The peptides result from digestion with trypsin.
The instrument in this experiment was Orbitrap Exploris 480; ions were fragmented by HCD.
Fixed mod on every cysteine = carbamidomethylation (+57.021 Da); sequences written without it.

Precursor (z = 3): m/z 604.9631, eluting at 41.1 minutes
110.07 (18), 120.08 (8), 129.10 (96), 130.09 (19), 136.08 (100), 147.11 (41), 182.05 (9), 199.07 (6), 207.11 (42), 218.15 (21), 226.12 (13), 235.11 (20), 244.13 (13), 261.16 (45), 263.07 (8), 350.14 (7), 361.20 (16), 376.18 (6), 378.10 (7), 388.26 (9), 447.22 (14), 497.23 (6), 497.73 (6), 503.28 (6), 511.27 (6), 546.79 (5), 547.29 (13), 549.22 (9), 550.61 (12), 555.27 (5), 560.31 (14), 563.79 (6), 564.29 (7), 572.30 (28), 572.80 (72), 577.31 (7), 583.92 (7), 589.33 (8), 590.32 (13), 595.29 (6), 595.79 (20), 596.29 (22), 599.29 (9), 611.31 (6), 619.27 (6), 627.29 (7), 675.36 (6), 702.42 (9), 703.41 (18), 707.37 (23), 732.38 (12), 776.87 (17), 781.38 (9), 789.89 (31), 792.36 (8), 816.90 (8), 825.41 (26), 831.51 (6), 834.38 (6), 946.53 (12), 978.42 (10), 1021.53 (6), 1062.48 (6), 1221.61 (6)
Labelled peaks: y1 +K at 147.11, y2 +N at 261.16, y3 +D at 376.18, y4 +A at 447.22, y5 +L at 560.31, y6 +F at 707.37, y9 +GEK at 1021.53, y9(2+) at 511.27, y11 +AE at 1221.61, y11(2+) at 611.31, y12(2+) +K at 675.36, y13(2+) +N at 732.38, y14(2+) +D at 789.89, y15(2+) +A at 825.41, y15(3+) at 550.61, b2 +YA at 235.11, b3 +D at 350.14, b7 at 792.36, b9 +GE at 978.42, b11(2+) +KF at 627.29, b14(2+) +LAD at 776.87, y1-H2O at 129.10, y1-NH3 at 130.09, y2-NH3 at 244.13, y14-NH3(2+) at 781.38, y15-NH3(2+) at 816.90, a2 at 207.11, prec-NH3(3+) at 599.29, imm(F) at 120.08, imm(Y) at 136.08
Best candidate: YADNKAEGEKFLADNK
Match probability: 99%
Chemical formula: C79H121N21O28; Monoisotopic mass: 1811.8690 Da; Error: -0.8 ppm; Intensity explained: 60%; Bonds covered: 13 of 15; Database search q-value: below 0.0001
Apparently also in the isolation window: DM[Oxidation]DKLSNGLAK, charge 2, m/z 604.31; its peaks: y2 at 218.15, b2 at 263.07, b3 at 378.10, y4 at 388.26, y6 at 589.33, b5 at 619.27, y7 at 702.42